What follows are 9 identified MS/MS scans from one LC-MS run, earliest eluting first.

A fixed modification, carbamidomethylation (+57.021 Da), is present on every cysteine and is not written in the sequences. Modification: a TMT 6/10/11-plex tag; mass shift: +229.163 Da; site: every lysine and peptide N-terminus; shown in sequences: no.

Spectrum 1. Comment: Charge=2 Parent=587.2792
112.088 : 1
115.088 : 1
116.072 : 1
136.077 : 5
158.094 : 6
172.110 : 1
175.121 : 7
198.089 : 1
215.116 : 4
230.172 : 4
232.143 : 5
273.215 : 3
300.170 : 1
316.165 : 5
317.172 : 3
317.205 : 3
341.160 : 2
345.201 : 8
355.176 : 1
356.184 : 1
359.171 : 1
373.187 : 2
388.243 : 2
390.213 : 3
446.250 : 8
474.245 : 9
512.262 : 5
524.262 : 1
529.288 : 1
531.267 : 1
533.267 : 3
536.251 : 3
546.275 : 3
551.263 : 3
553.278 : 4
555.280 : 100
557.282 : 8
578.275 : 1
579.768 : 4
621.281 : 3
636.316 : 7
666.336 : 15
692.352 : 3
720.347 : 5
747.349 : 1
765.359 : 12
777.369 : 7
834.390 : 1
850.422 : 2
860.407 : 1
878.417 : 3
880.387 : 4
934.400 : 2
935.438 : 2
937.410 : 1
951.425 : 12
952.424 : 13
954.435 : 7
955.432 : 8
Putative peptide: DEM[Oxidation]YGTGR (firm, 99%)
Calculated mass: 1172.5335 Da
Bonds covered: 6 of 7
Source protein: Cupin 2 conserved barrel domain protein (Dhaf_0973, B8FYE6)
Taxon: Desulfitobacterium hafniense
Observed mass: 1172.544 Da
Ion assignments: 175.121 -> y(1), 232.143 -> y(2), 390.213 -> y(4), 553.278 -> y(5), 345.201 -> b(1), 474.245 -> b(2), 621.281 -> b(3), 158.094 -> y(1)-17, 215.116 -> y(2)-17, 316.165 -> y(3)-17, 373.187 -> y(4)-17, 536.251 -> y(5)-17, 636.316 -> y(6)-64, 765.359 -> y(7)-64, 557.282 -> b(3)-64, 720.347 -> b(4)-64, 777.369 -> b(5)-64, 878.417 -> b(6)-64, 935.438 -> b(7)-64, 317.205 -> a(1), 446.250 -> a(2), 555.280 -> parent-64^2, 578.275 -> parent-18^2, 112.088 -> R-17 immonium, 136.077 -> Y immonium, 230.172 -> whole tag

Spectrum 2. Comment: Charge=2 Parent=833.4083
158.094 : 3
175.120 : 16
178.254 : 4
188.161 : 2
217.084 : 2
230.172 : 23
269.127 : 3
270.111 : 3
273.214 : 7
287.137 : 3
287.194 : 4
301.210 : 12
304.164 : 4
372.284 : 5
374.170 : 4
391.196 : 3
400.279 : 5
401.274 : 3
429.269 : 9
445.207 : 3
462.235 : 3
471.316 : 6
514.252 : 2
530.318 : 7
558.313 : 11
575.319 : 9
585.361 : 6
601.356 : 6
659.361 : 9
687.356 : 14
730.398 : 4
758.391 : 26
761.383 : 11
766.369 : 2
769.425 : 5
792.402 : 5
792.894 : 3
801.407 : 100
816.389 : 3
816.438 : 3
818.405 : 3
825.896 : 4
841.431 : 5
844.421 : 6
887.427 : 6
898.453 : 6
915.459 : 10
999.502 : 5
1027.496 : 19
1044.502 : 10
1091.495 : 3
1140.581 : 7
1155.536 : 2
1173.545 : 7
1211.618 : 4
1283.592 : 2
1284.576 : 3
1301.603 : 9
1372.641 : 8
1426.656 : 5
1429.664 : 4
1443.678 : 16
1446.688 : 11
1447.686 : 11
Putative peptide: AQEEAM[Oxidation]GELASER (firm, 99%)
Calculated mass: 1664.7879 Da
Bonds covered: 11 of 12
Source protein: Peptide chain release factor 1 (prfA, B8FZ76)
Taxon: Desulfitobacterium hafniense
Observed mass: 1664.802 Da
Ion assignments: 175.120 -> y(1), 304.164 -> y(2), 391.196 -> y(3), 462.235 -> y(4), 575.319 -> y(5), 761.383 -> y(7), 301.210 -> b(1), 429.269 -> b(2), 558.313 -> b(3), 687.356 -> b(4), 758.391 -> b(5), 1091.495 -> b(8), 158.094 -> y(1)-17, 287.137 -> y(2)-17, 374.170 -> y(3)-17, 445.207 -> y(4)-17, 844.421 -> y(8)-64, 915.459 -> y(9)-64, 1044.502 -> y(10)-64, 1173.545 -> y(11)-64, 1301.603 -> y(12)-64, 841.431 -> b(6)-64, 887.427 -> b(6)-18, 898.453 -> b(7)-64, 1027.496 -> b(8)-64, 1140.581 -> b(9)-64, 1211.618 -> b(10)-64, 273.214 -> a(1), 401.274 -> a(2), 530.318 -> a(3), 659.361 -> a(4), 730.398 -> a(5), 801.407 -> parent-64^2, 230.172 -> whole tag

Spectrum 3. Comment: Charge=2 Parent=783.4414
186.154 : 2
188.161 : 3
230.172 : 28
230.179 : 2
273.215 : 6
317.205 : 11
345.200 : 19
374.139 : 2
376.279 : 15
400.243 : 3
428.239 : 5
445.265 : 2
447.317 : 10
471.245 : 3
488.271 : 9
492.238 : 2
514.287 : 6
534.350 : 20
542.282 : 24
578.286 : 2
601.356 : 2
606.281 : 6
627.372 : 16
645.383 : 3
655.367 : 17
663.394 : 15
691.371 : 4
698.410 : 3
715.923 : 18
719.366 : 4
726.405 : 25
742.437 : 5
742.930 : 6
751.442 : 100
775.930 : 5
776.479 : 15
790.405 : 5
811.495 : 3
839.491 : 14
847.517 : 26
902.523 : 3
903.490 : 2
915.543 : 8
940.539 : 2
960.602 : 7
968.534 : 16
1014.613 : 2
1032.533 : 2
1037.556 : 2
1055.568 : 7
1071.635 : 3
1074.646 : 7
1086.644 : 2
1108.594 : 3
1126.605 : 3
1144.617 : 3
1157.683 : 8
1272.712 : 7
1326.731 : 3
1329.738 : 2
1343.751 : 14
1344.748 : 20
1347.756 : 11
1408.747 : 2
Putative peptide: DM[Oxidation]NIALESAK (firm, 99%)
Calculated mass: 1564.8536 Da
Bonds covered: 9 of 9
Source protein: 6-phosphogluconate dehydrogenase NAD-binding (Dhaf_1318, B8G256)
Taxon: Desulfitobacterium hafniense
Observed mass: 1564.868 Da
Ion assignments: 376.279 -> y(1), 447.317 -> y(2), 534.350 -> y(3), 663.394 -> y(4), 776.479 -> y(5), 847.517 -> y(6), 960.602 -> y(7), 1074.646 -> y(8), 345.200 -> b(1), 492.238 -> b(2), 606.281 -> b(3), 719.366 -> b(4), 790.405 -> b(5), 903.490 -> b(6), 1032.533 -> b(7), 645.383 -> y(4)-18, 1157.683 -> y(9)-64, 428.239 -> b(2)-64, 542.282 -> b(3)-64, 655.367 -> b(4)-64, 726.405 -> b(5)-64, 839.491 -> b(6)-64, 968.534 -> b(7)-64, 1055.568 -> b(8)-64, 1126.605 -> b(9)-64, 317.205 -> a(1), 578.286 -> a(3), 691.371 -> a(4), 751.442 -> parent-64^2, 230.172 -> whole tag

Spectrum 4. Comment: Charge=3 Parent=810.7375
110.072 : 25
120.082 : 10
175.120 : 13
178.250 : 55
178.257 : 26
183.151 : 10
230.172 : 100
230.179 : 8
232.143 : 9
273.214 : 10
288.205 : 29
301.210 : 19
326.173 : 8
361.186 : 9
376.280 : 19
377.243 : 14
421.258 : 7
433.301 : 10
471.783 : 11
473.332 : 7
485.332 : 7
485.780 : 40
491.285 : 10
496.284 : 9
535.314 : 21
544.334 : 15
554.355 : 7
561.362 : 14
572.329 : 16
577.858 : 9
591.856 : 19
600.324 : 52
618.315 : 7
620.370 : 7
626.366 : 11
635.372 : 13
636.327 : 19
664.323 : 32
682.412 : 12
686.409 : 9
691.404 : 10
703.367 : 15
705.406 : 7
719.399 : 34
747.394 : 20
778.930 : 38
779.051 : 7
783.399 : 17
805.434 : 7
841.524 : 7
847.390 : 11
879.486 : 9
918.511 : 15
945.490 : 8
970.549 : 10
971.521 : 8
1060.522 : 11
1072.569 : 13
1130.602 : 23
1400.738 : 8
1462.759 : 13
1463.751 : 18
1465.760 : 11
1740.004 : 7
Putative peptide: DLCNDTSVSHTLTAPIDEGR (good, 90%)
Calculated mass: 2429.1696 Da
Bonds covered: 7 of 19
Source protein: L-gulonate 3-dehydrogenase (Dhaf_3999, B8FSZ3)
Taxon: Desulfitobacterium hafniense
Observed mass: 2429.191 Da
Ion assignments: 175.120 -> y(1), 232.143 -> y(2), 361.186 -> y(3), 971.521 -> y(9), 1072.569 -> y(10), 618.315 -> b(3), 847.390 -> b(5), 783.399 -> y(15)-18^2, 110.072 -> H immonium, 230.172 -> whole tag

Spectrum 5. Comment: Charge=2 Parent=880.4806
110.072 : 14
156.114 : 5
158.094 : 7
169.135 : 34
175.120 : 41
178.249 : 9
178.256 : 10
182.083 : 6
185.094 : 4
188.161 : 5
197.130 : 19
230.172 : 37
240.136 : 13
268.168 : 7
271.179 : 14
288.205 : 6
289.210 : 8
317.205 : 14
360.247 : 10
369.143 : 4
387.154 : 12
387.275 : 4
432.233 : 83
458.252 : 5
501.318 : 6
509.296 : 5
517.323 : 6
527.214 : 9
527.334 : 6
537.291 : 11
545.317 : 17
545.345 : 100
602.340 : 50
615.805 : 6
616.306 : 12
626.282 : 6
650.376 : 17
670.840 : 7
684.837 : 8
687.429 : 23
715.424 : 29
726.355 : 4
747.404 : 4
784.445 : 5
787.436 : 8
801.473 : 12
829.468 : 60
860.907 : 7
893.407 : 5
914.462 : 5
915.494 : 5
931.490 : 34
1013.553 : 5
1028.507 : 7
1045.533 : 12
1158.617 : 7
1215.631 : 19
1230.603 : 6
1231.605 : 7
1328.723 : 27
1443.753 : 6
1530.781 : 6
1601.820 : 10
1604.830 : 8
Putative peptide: SDLGLNPSSDGTVIR (firm, 99%)
Calculated mass: 1758.9315 Da
Bonds covered: 11 of 14
Source protein: Ribosome-recycling factor (frr, B8FRG2)
Taxon: Desulfitobacterium hafniense
Observed mass: 1758.947 Da
Ion assignments: 175.120 -> y(1), 288.205 -> y(2), 387.275 -> y(3), 545.345 -> y(5), 747.404 -> y(7), 931.490 -> y(9), 1045.533 -> y(10), 1158.617 -> y(11), 1215.631 -> y(12), 1328.723 -> y(13), 1443.753 -> y(14), 317.205 -> b(1), 432.233 -> b(2), 545.317 -> b(3), 602.340 -> b(4), 715.424 -> b(5), 829.468 -> b(6), 1013.553 -> b(8), 158.094 -> y(1)-17, 271.179 -> y(2)-17, 527.334 -> y(5)-18, 914.462 -> y(9)-17, 1028.507 -> y(10)-17, 289.210 -> a(1), 517.323 -> a(3), 687.429 -> a(5), 801.473 -> a(6), 185.094 -> int PS, 387.154 -> int PSSD, 230.172 -> whole tag

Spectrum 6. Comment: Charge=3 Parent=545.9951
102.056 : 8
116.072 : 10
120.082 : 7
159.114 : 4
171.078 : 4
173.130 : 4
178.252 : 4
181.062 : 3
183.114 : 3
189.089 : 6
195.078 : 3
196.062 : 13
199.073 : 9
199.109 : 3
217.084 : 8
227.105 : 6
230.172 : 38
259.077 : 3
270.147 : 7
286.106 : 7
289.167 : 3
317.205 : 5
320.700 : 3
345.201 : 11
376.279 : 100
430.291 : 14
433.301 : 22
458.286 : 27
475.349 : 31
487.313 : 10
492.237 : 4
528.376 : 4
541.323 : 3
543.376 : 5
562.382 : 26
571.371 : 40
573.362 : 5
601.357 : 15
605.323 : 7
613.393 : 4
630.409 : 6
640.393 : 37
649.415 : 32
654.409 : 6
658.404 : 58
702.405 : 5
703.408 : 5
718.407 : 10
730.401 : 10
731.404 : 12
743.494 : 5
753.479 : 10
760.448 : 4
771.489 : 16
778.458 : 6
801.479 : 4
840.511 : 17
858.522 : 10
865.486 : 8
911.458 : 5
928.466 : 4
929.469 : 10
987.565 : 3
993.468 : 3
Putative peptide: DLLSLSESSVK (firm, 99%)
Calculated mass: 1634.9496 Da
Bonds covered: 10 of 10
Source protein: Uncharacterized protein (Dhaf_3277, B8G2E5)
Taxon: Desulfitobacterium hafniense
Observed mass: 1634.963 Da
Ion assignments: 376.279 -> y(1), 475.349 -> y(2), 562.382 -> y(3), 649.415 -> y(4), 778.458 -> y(5), 865.486 -> y(6), 345.201 -> b(1), 458.286 -> b(2), 571.371 -> b(3), 658.404 -> b(4), 771.489 -> b(5), 858.522 -> b(6), 987.565 -> b(7), 760.448 -> y(5)-18, 640.393 -> b(4)-18, 753.479 -> b(5)-18, 840.511 -> b(6)-18, 317.205 -> a(1), 430.291 -> a(2), 543.376 -> a(3), 630.409 -> a(4), 743.494 -> a(5), 189.089 -> int SE-28, 199.073 -> int SE-18, 217.084 -> int SE, 102.056 -> E immonium, 230.172 -> whole tag

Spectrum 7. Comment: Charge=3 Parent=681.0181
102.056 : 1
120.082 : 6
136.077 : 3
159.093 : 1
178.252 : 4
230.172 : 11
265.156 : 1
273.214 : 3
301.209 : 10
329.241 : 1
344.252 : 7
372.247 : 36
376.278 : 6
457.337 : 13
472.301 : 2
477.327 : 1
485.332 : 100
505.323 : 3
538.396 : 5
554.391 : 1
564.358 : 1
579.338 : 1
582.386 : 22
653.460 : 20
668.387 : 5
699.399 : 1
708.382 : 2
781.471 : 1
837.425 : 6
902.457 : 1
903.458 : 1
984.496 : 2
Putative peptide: VSYEEFM[Oxidation]EIYEK (good, 90%)
Calculated mass: 2040.0167 Da
Bonds covered: 9 of 11
Source protein: Prevent-host-death family protein (Dhaf_4056, B8FT50)
Taxon: Desulfitobacterium hafniense
Observed mass: 2040.032 Da
Ion assignments: 376.278 -> y(1), 505.323 -> y(2), 668.387 -> y(3), 781.471 -> y(4), 329.241 -> b(1), 579.338 -> b(3), 708.382 -> b(4), 837.425 -> b(5), 984.496 -> b(6), 102.056 -> E immonium, 120.082 -> F immonium, 136.077 -> Y immonium, 230.172 -> whole tag

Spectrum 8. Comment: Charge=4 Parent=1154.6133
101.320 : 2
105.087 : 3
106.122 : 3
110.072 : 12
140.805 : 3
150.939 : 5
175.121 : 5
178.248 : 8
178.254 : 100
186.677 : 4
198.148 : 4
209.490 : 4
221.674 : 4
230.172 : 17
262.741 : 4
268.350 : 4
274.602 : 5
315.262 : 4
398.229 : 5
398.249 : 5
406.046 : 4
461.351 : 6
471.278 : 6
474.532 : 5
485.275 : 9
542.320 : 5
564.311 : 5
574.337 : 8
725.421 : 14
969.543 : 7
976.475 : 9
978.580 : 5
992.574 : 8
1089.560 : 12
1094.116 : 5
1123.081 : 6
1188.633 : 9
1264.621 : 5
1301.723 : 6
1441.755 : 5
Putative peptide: AHSSLPFLVAETSGKPALEDEEDPTSFLVLDEASGQITR (good, 90%)
Calculated mass: 4614.3747 Da
Bonds covered: 10 of 38
Source protein: Molybdopterin oxidoreductase (Dhaf_3471, B8FQ28)
Taxon: Desulfitobacterium hafniense
Observed mass: 4614.424 Da
Ion assignments: 175.121 -> y(1), 574.337 -> y(5), 976.475 -> y(9), 1089.560 -> y(10), 1188.633 -> y(11), 1301.723 -> y(12), 725.421 -> b(5), 969.543 -> b(7), 485.275 -> b(7)^2, 992.574 -> b(15)^2, 1441.755 -> b(23)^2, 110.072 -> H immonium, 230.172 -> whole tag

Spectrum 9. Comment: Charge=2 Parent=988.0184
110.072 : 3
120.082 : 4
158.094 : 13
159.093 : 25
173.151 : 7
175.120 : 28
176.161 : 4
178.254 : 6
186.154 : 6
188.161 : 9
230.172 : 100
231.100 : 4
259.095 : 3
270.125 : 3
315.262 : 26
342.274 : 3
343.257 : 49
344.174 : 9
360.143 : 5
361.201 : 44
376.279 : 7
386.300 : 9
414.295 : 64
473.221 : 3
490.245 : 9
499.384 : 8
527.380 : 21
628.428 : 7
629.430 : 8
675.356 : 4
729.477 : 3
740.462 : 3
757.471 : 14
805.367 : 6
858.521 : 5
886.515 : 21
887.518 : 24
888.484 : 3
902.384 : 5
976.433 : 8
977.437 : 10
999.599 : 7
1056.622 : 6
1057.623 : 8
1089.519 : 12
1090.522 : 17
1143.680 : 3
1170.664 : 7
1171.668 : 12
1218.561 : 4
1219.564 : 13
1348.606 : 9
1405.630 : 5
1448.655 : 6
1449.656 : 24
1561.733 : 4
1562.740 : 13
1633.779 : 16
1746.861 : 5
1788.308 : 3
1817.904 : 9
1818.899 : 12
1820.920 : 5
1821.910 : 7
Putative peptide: LAITEELGNWEEWR (firm, 99%)
Calculated mass: 1974.0050 Da
Bonds covered: 12 of 13
Source protein: Iron-sulfur cluster binding protein (Dhaf_3260, B8G1M6)
Taxon: Desulfitobacterium hafniense
Observed mass: 1974.022 Da
Ion assignments: 175.120 -> y(1), 361.201 -> y(2), 490.245 -> y(3), 805.367 -> y(5), 976.433 -> y(7), 1089.519 -> y(8), 1218.561 -> y(9), 1448.655 -> y(11), 1561.733 -> y(12), 343.257 -> b(1), 414.295 -> b(2), 527.380 -> b(3), 628.428 -> b(4), 757.471 -> b(5), 886.515 -> b(6), 999.599 -> b(7), 1056.622 -> b(8), 1170.664 -> b(9), 158.094 -> y(1)-17, 344.174 -> y(2)-17, 473.221 -> y(3)-17, 902.384 -> y(6)-17, 315.262 -> a(1), 386.300 -> a(2), 499.384 -> a(3), 729.477 -> a(5), 858.521 -> a(6), 231.100 -> int TE, 259.095 -> int EE, 360.143 -> int TEE, 159.093 -> W immonium, 230.172 -> whole tag, 977.437 -> y(7) isotope, 1057.623 -> b(8) isotope

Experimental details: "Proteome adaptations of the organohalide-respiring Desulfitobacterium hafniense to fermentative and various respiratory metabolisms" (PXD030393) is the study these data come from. Sample species: Desulfitobacterium hafniense DCB-2. Desulfitobacterium hafniense strain DCB-2 was grown in six conditions (pyruvate fermentation and five respiratory combinations of electron donors: pyruvate, lactate, H2; and acceptors: fumarate, the organohalide 3-chloro-4-hydroxyphenylacetate) to identify proteins linked to each energy metabolism. Triplicate cultures (18 samples) were split over two TMT10plex sets with a pooled bridge channel, each set fractionated into 12 OFF-Gel fractions. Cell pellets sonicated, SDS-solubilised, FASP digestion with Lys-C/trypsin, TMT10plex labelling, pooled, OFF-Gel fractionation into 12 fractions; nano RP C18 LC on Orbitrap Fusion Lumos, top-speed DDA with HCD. Sample conditions: strain: DCB-2; material: cells; extract: OFF-Gel peptide fraction; fraction: 01. The digesting enzyme was trypsin. How were the spectra acquired? On Orbitrap Fusion Lumos, using HCD.